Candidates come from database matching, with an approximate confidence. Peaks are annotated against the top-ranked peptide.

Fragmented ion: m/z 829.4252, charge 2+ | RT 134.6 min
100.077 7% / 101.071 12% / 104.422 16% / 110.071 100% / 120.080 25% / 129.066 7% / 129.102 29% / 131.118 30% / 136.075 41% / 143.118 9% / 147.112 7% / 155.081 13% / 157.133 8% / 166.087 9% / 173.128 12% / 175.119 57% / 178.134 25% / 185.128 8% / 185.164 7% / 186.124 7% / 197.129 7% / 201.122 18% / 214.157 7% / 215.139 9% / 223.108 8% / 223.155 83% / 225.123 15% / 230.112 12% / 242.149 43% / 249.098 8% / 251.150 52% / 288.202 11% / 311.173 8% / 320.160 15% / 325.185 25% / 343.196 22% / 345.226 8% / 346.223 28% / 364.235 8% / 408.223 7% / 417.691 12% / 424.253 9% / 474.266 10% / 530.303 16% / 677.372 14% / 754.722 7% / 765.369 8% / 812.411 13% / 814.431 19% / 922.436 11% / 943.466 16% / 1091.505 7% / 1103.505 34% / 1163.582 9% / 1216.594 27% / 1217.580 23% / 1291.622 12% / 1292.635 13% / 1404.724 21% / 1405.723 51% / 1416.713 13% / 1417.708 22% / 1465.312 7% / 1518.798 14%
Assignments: 175.119 (y1 +R), 288.202 (y2 +L), 345.226 (y3 +G), 530.303 (y5 +GQ), 677.372 (y6 +F), 814.431 (y7 +H), 943.466 (y8 +E), 1103.505 (y9 +C[+57.0215]), 1216.594 (y10 +L), 1416.713 (y12 +TV), 242.149 (b2 +LQ), 343.196 (b3 +T), 225.123 (b2-NH3), 325.185 (b3-H2O), 424.253 (b4-H2O), 214.157 (a2), 101.071 (immonium Q), 110.071 (immonium H), 120.080 (immonium F), 1417.708 (y12 iso1)
Top candidate: LQTVLC[+57.0215]EHFGQGLR (99%)
Modified residues: carbamidomethylation on C6
Calculated mass: 1656.8406 Da
Mass error: -2.9 ppm
Intensity explained: 41%
Backbone bonds with an ion: 11 of 13
Protein: DNA polymerase III subunit gamma and tau domain protein (L490_1212, A0ABR4R863)
Position in protein: 167-180
Measured neutral mass: 1656.836 Da
Residues the ladder does not order: L1-Q2, G10-Q11

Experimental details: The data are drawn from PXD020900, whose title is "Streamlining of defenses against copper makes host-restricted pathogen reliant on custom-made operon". The origin of the sample is Bordetella bronchiseptica. The study examines how Bordetella species cope with copper excess. Bacteria grown in Stainer-Scholte medium with or without 2 mM CuSO4 were analysed by shotgun proteomics of soluble and insoluble fractions to find copper-induced proteins. The sample: material: cells; medium: Stainer-Scholte medium. Protein cleavage by trypsin. Spectra were acquired on Q Exactive.